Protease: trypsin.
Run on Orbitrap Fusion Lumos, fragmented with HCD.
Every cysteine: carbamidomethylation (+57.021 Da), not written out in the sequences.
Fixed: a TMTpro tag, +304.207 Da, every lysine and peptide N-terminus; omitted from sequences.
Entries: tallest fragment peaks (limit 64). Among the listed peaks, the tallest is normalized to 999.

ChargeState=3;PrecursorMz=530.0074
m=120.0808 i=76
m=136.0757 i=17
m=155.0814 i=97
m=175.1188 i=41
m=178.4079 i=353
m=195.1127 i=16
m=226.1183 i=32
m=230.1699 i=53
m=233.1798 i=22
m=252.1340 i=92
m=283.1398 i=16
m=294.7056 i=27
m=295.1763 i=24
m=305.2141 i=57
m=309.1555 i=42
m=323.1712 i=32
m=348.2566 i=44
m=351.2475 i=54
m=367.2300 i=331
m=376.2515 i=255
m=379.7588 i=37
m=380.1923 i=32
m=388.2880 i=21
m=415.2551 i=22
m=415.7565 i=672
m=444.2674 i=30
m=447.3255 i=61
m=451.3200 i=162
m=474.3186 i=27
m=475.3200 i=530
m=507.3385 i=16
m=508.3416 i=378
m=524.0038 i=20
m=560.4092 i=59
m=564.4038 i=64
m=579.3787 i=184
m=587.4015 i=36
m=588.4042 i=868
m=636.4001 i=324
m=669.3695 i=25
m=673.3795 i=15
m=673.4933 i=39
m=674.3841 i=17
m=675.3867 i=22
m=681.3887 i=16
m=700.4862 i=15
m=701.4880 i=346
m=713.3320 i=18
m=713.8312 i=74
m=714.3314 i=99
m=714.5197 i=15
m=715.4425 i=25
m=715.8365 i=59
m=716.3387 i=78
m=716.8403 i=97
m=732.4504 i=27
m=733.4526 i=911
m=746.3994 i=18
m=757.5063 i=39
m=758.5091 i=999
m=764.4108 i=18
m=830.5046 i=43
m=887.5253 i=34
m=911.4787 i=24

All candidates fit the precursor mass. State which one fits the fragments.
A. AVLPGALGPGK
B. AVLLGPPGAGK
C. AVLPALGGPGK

Chosen: B (AVLLGPPGAGK).

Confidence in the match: confident, 99%
Peak labels: 155.0814 int GP; 195.1127 int PP; 226.1183 int PGA; 252.1340 int GPP; 283.1398 int PGAG; 305.2141 tag ion; 309.1555 int GPPG; 323.1712 int PPGA; 348.2566 a1; 367.2300 y5++; 376.2515 b1; 380.1923 int PPGAG; 415.7565 y6++; 444.2674 y7++; 447.3255 a2; 451.3200 y1; 475.3200 b2; 508.3416 y2; 524.0038 precursor-H2O+++; 560.4092 a3; 579.3787 y3; 588.4042 b3; 636.4001 y4; 673.4933 a4; 701.4880 b4; 733.4526 y5; 758.5091 b5; 830.5046 y6; 887.5253 y7